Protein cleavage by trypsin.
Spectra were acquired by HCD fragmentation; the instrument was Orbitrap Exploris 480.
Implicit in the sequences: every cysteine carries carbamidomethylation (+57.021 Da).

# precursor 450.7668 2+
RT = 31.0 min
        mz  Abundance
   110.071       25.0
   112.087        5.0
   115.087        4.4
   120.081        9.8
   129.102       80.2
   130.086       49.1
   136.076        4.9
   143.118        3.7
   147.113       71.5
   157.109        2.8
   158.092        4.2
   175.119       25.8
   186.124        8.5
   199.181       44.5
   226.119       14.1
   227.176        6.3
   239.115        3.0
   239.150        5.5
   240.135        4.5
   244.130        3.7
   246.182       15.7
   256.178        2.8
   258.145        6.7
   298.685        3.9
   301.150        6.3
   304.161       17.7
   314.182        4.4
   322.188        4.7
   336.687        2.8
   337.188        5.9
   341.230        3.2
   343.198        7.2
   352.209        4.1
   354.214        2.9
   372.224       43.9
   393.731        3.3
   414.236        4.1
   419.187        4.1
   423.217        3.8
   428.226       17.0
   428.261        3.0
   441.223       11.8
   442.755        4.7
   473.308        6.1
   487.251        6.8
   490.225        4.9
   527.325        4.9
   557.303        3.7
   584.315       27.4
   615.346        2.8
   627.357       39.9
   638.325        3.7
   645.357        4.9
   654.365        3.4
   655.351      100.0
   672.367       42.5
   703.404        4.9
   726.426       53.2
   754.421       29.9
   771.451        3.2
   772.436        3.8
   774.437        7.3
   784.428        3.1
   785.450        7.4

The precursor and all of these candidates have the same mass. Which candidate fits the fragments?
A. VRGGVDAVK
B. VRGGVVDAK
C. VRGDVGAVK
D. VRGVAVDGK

C, which is VRGDVGAVK. b and y ions matched: 7 for A, 4 for B, 9 for C and 4 for D.

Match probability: 98%
Peak annotations: imm R-17 (112.087); y1-18 (129.102); y1-17 (130.086); y1 (147.113); b2-17 (239.150); y2 (246.182); b2 (256.178); b4 (428.226); y5 (473.308); b6 (584.315); a7 (627.357); b7-17 (638.325); y7 (645.357); b7 (655.351); a8 (726.426); b8 (754.421); y8-17 (784.428)